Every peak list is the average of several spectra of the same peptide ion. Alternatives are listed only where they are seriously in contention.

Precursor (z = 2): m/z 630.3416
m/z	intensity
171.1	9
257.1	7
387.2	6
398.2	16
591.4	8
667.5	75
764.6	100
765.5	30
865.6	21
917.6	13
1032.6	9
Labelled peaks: y2-H2O (257.1), b4-H3PO4 (398.2), y6 (667.5), y7 (764.6), y7 iso1 (765.5), y8 (865.6), y9 (1032.6)
Top hit: NLS[+79.9663]TPPPVVKK
P(correct): 0.75
Also possible: NLST[+79.9663]PPPVVKK - 0.10

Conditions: Material from Zea mays was analysed. Fragmented by HCD. Fragment tolerance: 0.5 m/z.